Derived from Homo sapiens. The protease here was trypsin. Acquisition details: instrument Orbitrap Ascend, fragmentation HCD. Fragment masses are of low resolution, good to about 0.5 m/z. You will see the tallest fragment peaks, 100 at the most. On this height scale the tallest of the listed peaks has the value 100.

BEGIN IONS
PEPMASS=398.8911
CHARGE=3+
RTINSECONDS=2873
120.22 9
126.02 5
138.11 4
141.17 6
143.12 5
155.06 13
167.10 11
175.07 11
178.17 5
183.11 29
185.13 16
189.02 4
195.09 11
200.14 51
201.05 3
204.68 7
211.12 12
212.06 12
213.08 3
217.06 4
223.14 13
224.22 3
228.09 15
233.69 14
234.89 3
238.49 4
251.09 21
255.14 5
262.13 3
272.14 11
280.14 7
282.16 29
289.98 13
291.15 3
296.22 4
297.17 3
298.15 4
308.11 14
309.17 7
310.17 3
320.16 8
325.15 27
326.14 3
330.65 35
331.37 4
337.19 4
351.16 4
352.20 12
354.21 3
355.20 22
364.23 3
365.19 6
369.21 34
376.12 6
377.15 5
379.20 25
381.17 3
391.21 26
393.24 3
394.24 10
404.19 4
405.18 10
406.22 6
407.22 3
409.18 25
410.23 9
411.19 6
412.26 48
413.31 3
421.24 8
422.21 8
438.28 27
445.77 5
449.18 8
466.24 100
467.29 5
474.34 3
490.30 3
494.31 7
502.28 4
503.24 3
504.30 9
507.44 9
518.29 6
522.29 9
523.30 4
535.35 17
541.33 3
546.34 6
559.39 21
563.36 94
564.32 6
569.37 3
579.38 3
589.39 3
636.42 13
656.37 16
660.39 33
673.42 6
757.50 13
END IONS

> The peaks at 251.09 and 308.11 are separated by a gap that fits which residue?
The difference is 57.02, which corresponds to glycine (G), residue mass 57.02.

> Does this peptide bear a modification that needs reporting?
Yes. Reportable: a heavy SILAC label on R11.

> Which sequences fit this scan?
HLGTLNFGGIR(+10), 0.99

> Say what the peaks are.
167.10 is y(1)-H2O | 185.13 is y(1) | 223.14 is a(2) | 251.09 is b(2) | 298.15 is y(2) | 308.11 is b(3) | 355.20 is y(3) | 391.21 is b(4)-H2O | 409.18 is b(4) | 410.23 is b(4) isotope | 412.26 is y(4) | 413.31 is y(4) isotope | 504.30 is b(5)-H2O | 522.29 is b(5) | 559.39 is y(5) | 636.42 is b(6) | 656.37 is y(6)-NH3 | 673.42 is y(6)

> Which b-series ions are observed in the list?
b2, b3, b4, b5 and b6.

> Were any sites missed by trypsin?
None.

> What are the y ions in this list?
y1, y2, y3, y4, y5 and y6.

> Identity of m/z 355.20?
That peak, m/z 355.20, is y(3): the last 3 residues (GIR), charge 1+.